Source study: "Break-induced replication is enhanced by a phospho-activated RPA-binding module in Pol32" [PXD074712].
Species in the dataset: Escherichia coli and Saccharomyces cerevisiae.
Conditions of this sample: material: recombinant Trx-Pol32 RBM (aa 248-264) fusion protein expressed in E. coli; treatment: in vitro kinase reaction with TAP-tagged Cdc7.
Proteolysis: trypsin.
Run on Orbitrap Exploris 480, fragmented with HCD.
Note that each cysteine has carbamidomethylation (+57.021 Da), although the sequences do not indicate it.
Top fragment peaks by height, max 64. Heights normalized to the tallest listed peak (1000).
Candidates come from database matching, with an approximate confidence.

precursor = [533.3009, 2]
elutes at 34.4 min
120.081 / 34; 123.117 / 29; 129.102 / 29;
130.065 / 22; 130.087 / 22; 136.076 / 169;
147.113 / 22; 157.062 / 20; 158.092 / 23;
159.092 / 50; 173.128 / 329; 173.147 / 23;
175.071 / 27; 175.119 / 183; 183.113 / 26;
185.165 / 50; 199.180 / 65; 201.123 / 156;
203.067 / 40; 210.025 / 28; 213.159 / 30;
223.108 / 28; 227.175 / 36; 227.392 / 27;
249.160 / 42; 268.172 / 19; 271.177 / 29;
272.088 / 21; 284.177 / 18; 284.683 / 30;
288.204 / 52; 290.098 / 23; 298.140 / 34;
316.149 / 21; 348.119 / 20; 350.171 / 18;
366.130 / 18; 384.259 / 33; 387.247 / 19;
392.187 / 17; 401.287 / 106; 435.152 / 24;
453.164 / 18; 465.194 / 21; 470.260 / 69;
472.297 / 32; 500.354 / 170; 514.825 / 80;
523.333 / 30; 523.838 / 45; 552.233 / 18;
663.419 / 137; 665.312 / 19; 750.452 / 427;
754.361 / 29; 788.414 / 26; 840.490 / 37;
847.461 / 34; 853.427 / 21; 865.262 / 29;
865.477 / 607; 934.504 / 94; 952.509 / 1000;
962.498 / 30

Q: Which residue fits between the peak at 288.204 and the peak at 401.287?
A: The distance between the peaks is 113.083, which fits the residue mass of leucine or isoleucine (L/I), 113.084.

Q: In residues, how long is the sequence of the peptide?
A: It contains 9 residues.

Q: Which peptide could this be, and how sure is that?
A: ISDSYVLLR, probability 0.99

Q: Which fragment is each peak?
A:
mz,ion
136.076,Imm-Y
158.092,y1-NH3
173.128,a2
175.071,int SD-CO
175.119,y1
183.113,b2-H2O
185.165,int VL-CO
199.180,int LL-CO
201.123,b2
203.067,int SD
213.159,int VL
227.175,int LL
271.177,y2-NH3
272.088,int SDS-H2O
288.204,y2
290.098,int SDS
298.140,b3-H2O
316.149,b3
348.119,int DSY-H2O
350.171,int SYV
366.130,int DSY
384.259,y3-NH3
401.287,y3
453.164,int SDSY
465.194,int DSYV
500.354,y4
663.419,y5
665.312,b6
750.452,y6
847.461,y7-H2O
865.477,y7
934.504,y8-H2O
952.509,y8

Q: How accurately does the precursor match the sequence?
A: The theoretical m/z is 533.3006, which gives an error of +0.6 ppm.